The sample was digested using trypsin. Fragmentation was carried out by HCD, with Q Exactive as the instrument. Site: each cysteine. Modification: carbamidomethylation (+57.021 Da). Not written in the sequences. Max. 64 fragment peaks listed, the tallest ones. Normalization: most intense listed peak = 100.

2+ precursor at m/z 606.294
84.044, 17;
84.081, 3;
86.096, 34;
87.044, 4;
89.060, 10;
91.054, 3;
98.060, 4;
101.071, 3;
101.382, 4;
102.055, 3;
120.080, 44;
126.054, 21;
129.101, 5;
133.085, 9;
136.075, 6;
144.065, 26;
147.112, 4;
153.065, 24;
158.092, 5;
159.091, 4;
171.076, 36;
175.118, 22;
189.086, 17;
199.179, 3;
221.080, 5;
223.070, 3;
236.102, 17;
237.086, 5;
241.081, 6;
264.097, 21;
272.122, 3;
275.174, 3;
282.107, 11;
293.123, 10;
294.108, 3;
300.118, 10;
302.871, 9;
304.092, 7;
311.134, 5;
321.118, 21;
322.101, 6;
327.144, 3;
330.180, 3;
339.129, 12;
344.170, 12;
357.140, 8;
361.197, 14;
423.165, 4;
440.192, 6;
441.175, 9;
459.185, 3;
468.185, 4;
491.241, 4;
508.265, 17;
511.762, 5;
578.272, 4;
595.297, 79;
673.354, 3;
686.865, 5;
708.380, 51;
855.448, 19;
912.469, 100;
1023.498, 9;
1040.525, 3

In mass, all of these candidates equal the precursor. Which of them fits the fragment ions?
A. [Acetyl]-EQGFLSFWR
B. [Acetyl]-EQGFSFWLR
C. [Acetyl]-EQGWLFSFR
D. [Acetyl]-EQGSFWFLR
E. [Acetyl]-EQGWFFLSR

Answer: A ([Acetyl]-EQGFLSFWR). b and y ions matched in the spectrum: 10 for A, 7 for B, 6 for C, 6 for D and 6 for E.

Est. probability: 0.90
Interpreted peaks:
84.044: imm E-H2O
86.096: imm L/I
101.071: imm Q
102.055: imm E
120.080: imm F
144.065: a1
158.092: y1-NH3
159.091: imm W
175.118: y1
272.122: a2
282.107: b2-H2O
300.118: b2
339.129: b3-H2O
344.170: y2-NH3
357.140: b3
361.197: y2
491.241: y3-NH3
508.265: y3
511.762: y8-H2O^2
578.272: y4-NH3
595.297: y4
708.380: y5
855.448: y6
912.469: y7
1023.498: y8-NH3
1040.525: y8